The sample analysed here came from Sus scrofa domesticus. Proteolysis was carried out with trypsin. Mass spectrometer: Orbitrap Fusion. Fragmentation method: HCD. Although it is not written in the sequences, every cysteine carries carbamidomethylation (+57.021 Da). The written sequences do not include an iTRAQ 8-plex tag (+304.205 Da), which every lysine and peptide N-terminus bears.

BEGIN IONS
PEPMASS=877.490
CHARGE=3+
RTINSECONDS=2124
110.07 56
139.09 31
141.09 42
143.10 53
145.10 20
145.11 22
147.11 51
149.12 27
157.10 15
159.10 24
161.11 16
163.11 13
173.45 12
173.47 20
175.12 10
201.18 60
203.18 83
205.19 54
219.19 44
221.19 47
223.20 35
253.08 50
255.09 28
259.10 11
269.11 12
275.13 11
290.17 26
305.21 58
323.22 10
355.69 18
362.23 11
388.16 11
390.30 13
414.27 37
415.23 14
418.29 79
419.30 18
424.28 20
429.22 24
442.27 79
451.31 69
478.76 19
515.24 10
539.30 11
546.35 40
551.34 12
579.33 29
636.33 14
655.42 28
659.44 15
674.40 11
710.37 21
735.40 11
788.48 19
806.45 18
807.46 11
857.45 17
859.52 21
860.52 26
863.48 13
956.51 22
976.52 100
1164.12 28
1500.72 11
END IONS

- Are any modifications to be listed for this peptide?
  No reportable modification.

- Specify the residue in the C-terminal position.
  K = lysine.

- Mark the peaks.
  y(1) +K = 451.31; b(1) +H = 442.27; b(2) +H = 579.33; b(2)(2+) = 290.17; b(3) +M = 710.37; b(3)(2+) = 355.69; b(4) +F = 857.45; b(4)(2+) = 429.22; b(5) +V = 956.51; b(5)(2+) = 478.76; a(1) = 414.27; a(2) = 551.34; HMFV internal = 515.24; H immonium = 110.07

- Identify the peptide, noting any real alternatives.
  HHMFVLEQEEYKK - very high, 98%

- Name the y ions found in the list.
  y1.

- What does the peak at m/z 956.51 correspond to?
  m/z 956.51 represents b(5), namely the first 5 residues (HHMFV), charge 1+.